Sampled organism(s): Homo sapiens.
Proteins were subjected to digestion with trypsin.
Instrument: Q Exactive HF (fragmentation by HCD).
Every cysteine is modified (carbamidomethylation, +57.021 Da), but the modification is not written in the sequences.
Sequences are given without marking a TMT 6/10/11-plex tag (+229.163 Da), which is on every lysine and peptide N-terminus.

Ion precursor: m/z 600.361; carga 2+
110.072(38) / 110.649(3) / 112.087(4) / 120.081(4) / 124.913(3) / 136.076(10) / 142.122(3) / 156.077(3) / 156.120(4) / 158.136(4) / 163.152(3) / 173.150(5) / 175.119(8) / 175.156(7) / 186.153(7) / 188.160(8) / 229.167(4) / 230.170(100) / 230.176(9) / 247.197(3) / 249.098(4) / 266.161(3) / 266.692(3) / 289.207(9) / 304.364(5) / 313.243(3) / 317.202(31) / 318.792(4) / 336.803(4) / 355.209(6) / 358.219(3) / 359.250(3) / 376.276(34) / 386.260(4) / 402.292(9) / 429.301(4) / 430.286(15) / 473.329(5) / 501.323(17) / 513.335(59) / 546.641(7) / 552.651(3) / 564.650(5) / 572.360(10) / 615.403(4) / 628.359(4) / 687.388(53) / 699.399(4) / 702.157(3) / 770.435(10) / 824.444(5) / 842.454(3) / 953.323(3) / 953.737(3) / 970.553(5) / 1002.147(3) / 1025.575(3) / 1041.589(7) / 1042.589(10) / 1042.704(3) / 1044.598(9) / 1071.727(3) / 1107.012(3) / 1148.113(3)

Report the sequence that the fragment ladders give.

Precursor m/z 600.361, charge 2+, neutral mass 1198.707 Da.

y series | from C-terminus | start H2O + H+ (19.018):
y1 376.276: +357.258 = K(+229.16)
y2 513.335: +137.059 = H
y3 628.359: +115.024 = D
y4 699.399: +71.040 = A
y5 770.435: +71.036 = A
Taking the last y ion from MH+ leaves 429.28 = maybe L/I + S, or T + V, after taking off the terminal +229.16; order not shown

b ions, from the N-terminus, starting at a proton (1.007):
b1 317.202: +316.195 = S with the terminal +229.16
b2 430.286: +113.084 = L/I
b3 501.323: +71.037 = A
b4 572.360: +71.037 = A
b5 687.388: +115.028 = D
b6 824.444: +137.056 = H
From the final b ion to the full peptide (MH+, water subtracted): 357.26 = K(+229.16)

The spectrum is assigned to SIAADHK, calculated mass 1198.708 Da. These steps cannot tell L from I.

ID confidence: high, 99%
Interpreted peaks:
376.276 → y1
513.335 → y2
628.359 → y3
699.399 → y4
770.435 → y5
317.202 → b1
430.286 → b2
501.323 → b3
572.360 → b4
687.388 → b5
824.444 → b6
359.250 → y1-NH3
289.207 → a1
402.292 → a2
473.329 → a3
110.072 → immonium H
230.170 → tag ion